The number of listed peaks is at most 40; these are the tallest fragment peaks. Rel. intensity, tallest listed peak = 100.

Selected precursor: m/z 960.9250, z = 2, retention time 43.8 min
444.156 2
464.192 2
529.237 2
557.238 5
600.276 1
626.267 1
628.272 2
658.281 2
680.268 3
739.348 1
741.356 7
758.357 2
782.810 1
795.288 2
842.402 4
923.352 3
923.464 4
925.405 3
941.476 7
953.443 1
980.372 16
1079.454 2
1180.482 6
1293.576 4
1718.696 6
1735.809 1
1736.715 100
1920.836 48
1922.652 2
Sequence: ALPGC[Carbamidomethyl]EITVGQDSEC[Carbamidomethyl]ER
ID confidence: near certain
Modifications: carbamidomethylation on C5 and carbamidomethylation on C15 | Elemental formula: C76H125N23O31S2 | Theoretical neutral mass: 1919.8353 Da | Precursor error: +0.1 ppm | Intensity explained: 96% | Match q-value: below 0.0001 | Neutral mass: 1919.835 Da | Order not fixed by the main ion series: P3-E6, S13-E14, C15-R17
Peaks accounted for: internal-PGC[Carbamidomethyl]E at 444.16, y3 at 464.19, internal-PGC[Carbamidomethyl]EI at 557.24, a6 at 600.28, b6 at 628.27, internal-PGC[Carbamidomethyl]EIT at 658.28, y5 at 680.27, b7 at 741.36, y13-H2O^2 at 782.81, y6 at 795.29, b8 at 842.40, y7 at 923.35, b9-H2O at 923.46, y16^2 at 925.41, b9 at 941.48, y8 at 980.37, y9 at 1079.45, y10 at 1180.48, y11 at 1293.58, y15-H2O at 1718.70, y15 at 1736.72, parent at 1920.84

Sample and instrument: Proteolytic enzyme: trypsin. Measured on timsTOF Pro.